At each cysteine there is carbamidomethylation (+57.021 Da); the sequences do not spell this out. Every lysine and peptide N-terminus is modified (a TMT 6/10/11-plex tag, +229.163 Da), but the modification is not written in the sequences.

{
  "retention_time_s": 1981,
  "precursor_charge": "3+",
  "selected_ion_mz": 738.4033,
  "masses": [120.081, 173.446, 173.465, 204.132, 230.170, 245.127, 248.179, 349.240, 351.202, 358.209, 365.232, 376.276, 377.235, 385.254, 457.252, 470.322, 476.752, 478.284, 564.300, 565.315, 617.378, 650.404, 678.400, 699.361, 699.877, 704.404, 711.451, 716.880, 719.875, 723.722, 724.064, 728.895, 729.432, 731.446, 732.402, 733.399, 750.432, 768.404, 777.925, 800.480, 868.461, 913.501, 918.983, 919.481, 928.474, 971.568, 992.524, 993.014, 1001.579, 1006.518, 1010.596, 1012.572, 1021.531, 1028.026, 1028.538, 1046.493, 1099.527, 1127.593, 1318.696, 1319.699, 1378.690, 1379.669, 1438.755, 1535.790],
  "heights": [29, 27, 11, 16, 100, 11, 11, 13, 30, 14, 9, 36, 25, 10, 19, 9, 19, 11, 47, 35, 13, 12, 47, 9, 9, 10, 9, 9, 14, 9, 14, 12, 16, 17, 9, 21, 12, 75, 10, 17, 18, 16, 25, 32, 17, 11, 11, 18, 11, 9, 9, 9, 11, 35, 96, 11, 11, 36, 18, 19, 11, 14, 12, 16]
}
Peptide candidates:
1. FTSLPPLFENSPNAAK and a sodium ion in place of a proton (+21.982 Da), position not fixed by the fragments, 40%
What each peak is: y1 376.276, y5 729.432, y5 2+ 365.232, y11 1438.755, y11 2+ 719.875, y12 1535.790, y12 2+ 768.404, y14 2+ 868.461, y15 2+ 918.983, b1 377.235, b2 478.284, b3 565.315, b4 678.400, y7-NH3 913.501, y7-NH3 2+ 457.252, a1 349.240, a4 650.404, p-H2O 3+ 732.402, internal-PLF 358.209, Imm-F 120.081, whole tag 230.170, y15 2+ M+1 919.481

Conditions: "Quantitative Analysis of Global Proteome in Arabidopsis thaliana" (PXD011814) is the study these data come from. The sample analysed here came from Arabidopsis thaliana. Quantitative proteomics of Arabidopsis thaliana seedlings comparing the gr1 mutant with wild type. Samples were TMT 6-plex labelled, pooled and fractionated by high pH reverse-phase HPLC, so each run is one fraction of the mixed sample. The protein sample was treated with trypsin for digestion. Setup: Q Exactive, HCD.